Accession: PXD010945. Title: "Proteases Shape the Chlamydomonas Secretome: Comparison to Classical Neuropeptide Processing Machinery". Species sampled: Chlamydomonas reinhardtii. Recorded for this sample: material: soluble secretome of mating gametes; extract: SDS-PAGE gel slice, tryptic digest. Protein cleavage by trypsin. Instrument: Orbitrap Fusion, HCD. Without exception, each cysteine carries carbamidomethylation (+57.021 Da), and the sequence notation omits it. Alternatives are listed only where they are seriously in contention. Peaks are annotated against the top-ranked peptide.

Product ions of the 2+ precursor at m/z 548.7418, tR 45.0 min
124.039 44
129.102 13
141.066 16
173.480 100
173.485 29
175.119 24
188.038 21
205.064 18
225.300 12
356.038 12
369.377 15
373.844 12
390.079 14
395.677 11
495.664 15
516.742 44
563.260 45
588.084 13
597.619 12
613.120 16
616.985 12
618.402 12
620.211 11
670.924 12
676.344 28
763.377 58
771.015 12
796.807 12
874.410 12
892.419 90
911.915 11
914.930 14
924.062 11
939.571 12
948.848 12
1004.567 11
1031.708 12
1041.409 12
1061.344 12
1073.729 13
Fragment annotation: 175.119 = y1, 563.260 = y4, 676.344 = y5, 763.377 = y6, 892.419 = y7, 205.064 = b2, 874.410 = y7-H2O, 141.066 = b2-CH4SO, 516.742 = p-CH4SO^2
Best match: GM[+15.9949]ESICLDR
Reliability: 99%
Other contenders: none
Mods: oxidation on M2
Precursor error: +0.2 ppm
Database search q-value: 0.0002
Species: Chlamydomonas reinhardtii
Observed mass: 1095.469 Da
Residues whose order the peaks leave open: G1-M2, C6-D8